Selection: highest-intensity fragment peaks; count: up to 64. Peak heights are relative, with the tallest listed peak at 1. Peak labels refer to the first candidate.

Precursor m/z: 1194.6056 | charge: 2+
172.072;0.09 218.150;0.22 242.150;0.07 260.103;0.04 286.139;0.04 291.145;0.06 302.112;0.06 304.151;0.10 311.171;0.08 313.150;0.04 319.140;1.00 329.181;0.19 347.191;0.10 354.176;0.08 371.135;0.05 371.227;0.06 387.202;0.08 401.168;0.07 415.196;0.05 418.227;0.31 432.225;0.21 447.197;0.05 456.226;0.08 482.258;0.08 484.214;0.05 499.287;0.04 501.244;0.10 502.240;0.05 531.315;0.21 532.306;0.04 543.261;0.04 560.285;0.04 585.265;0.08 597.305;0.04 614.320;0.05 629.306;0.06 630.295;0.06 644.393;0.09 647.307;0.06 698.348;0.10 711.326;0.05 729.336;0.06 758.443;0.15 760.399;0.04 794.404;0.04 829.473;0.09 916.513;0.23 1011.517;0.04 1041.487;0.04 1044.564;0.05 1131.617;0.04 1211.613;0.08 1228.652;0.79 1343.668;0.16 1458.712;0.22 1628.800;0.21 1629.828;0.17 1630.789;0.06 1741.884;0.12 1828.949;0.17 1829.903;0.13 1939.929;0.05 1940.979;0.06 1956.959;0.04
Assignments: 218.150 (y2 +AK); 347.191 (y3 +E); 418.227 (y4 +A); 531.315 (y5 +L); 644.393 (y6 +L); 758.443 (y7 +N); 829.473 (y8 +A); 916.513 (y9 +S); 1044.564 (y10 +Q); 1131.617 (y11 +S); 1228.652 (y12 +P); 1343.668 (y13 +D); 1458.712 (y14 +D); 1628.800 (y15 +K(+42.01)); 1741.884 (y16 +L); 1828.949 (y17 +S); 1956.959 (y18 +Q); 172.072 (b2 +NG); 319.140 (b3 +F); 432.225 (b4 +I); 560.285 (b5 +Q); 647.307 (b6 +S); 760.399 (b7 +L); 629.306 (b11 2+); 1630.789 (b15); 329.181 (y3-H2O); 1211.613 (y12-NH3); 1939.929 (y18-NH3); 302.112 (b3-NH3); 415.196 (b4-NH3); 543.261 (b5-NH3); 630.295 (b6-NH3); 291.145 (a3); 242.150 (IQ internal); 286.139 (K(+42.01)D internal); 313.150 (PSQ internal); 371.227 (SLK(+42.01) internal); 401.168 (K(+42.01)DD internal); 499.287 (QSLK(+42.01) internal); 585.265 (PSQSAN internal)
Likeliest peptide: NGFIQSLK(+42.01)DDPSQSANLLAEAK
Conf.: 99%
Modifications: acetylation on K8
Intensity explained: 78%
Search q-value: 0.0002
Protein's organism: Staphylococcus aureus
Order taken from the database: N1-G2, A21-K22

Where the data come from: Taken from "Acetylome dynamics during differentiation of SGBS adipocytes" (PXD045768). The sample comes from Homo sapiens. The sample: strain: SGBS; material: differentiating adipocytes (cells); treatment: adipogenic differentiation; extract: acetyl-lysine immunoaffinity enriched peptides. enzyme=trypsin. Spectra were acquired on Q Exactive HF.